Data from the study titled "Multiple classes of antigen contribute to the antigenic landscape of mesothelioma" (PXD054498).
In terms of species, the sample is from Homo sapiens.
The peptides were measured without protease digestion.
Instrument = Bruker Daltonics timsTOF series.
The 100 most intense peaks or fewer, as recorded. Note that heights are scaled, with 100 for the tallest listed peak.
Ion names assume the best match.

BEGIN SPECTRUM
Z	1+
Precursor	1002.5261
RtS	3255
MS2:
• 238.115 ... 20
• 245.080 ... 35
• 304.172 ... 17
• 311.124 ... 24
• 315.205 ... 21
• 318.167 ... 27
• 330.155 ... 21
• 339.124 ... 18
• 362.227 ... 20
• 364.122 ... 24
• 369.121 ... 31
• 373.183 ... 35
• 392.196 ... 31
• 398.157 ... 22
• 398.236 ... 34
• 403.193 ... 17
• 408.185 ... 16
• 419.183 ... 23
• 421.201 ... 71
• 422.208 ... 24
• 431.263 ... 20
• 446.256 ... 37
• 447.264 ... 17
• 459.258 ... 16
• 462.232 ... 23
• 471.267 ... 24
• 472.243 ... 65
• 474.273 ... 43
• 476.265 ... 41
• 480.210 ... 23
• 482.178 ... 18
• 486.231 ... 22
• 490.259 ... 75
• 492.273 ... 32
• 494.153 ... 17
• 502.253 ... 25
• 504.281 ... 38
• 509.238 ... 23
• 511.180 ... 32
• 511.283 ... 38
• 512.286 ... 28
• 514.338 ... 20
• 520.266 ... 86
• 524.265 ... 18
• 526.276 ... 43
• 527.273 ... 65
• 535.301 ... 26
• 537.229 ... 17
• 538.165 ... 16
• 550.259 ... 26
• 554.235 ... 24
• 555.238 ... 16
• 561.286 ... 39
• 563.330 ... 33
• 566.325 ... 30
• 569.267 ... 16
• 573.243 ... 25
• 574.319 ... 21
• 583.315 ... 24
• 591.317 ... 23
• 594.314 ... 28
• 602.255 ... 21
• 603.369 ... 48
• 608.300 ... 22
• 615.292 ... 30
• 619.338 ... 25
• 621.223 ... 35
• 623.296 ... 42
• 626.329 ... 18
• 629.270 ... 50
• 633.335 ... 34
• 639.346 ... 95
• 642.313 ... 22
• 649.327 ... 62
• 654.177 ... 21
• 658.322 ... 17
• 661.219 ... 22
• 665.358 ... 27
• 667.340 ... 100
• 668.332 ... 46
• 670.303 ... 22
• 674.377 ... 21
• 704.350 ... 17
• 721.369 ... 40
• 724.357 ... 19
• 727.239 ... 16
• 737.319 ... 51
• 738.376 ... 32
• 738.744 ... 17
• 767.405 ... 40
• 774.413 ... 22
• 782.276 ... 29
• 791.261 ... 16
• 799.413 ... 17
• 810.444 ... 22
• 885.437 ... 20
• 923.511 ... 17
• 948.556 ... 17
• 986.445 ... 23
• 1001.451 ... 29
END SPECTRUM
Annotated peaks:
ion	m/z
y6+	639.346
b4+	421.201
b5+	520.266
b6+	667.340
b4-H2O+	403.193
b5-H2O+	502.253
b6-H2O+	649.327
a5+	492.273
b4+ isotope	422.208
b6+ isotope	668.332
ID: LYSGVFVAF [0.99]
Molecular formula: C51H71N9O12; Intensity explained: 19%; Bond coverage: 4 of 8; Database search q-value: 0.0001; Taxon: Homo sapiens